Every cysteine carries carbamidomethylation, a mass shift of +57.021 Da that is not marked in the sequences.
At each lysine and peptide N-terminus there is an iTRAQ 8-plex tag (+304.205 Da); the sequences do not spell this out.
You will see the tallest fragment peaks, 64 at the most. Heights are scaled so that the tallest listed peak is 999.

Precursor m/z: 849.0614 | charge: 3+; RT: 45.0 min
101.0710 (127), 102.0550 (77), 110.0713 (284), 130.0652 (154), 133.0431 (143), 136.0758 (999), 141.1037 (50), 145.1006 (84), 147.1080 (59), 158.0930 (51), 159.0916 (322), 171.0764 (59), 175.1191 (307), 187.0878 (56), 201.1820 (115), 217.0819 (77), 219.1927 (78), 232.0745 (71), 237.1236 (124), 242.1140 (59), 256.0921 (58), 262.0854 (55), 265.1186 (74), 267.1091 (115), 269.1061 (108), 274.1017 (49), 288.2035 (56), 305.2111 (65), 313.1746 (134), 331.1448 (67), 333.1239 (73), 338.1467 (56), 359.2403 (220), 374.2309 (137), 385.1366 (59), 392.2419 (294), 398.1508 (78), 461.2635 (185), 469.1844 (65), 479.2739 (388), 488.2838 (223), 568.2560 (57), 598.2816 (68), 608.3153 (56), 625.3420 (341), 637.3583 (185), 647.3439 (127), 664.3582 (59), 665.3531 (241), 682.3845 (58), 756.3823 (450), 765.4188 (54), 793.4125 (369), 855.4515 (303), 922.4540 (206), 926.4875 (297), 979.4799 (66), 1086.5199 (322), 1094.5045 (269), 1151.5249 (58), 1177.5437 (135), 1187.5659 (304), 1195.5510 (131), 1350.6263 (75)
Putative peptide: SSWQEGDTYTCAVMHEALR (99%)
Mods: only the fixed ones | Calculated monoisotopic mass: 2544.1680 Da | Intensity explained: 88% | Bonds covered: 18 of 18 | Order not shown by the fragments: none
Labelled peaks: immonium Y at 136.08, y6 at 756.38, b2 at 479.27, b4 at 793.41, y5 at 625.34, y9 at 1086.52, immonium W at 159.09, y1 at 175.12, y10 at 1187.57, y7 at 855.45, y8 at 926.49, b1 at 392.24, immonium H at 110.07, b7 at 1094.50, b3 at 665.35, y4 at 488.28, y3 at 359.24, b5 at 922.45, b2-18 at 461.26, a3 at 637.36, immonium C(cam) at 133.04, b8-18 at 1177.54, y5^2 at 313.17, b8 at 1195.55, immonium Q at 101.07, b3-18 at 647.34, internal-TY-28 at 237.12, internal-HE at 267.11, internal-MH at 269.11, internal-MHE at 398.15, immonium E at 102.06, internal-DT at 217.08, y11 at 1350.63, internal-TY at 265.12, internal-TCA at 333.12, internal-CA at 232.07, internal-CAV at 331.14, b6 at 979.48, tag ion at 305.21, internal-MHEA at 469.18, internal-GDT-18 at 256.09, y5-17 at 608.32, internal-HEA at 338.15, y2 at 288.20, internal-TC at 262.09, a4 at 765.42, y1-17 at 158.09, internal-GDT at 274.10

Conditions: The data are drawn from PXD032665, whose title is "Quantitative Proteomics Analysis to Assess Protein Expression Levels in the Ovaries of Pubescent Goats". Derived from Capra hircus. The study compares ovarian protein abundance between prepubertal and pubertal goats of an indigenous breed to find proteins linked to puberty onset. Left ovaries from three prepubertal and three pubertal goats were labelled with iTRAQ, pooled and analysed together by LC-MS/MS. Recorded for this sample: strain: Anhui white goat; material: ovary; itraq mix: prepubertal and pubertal ovaries. The proteins were cleaved with trypsin. For these measurements the instrument was Q Exactive HF.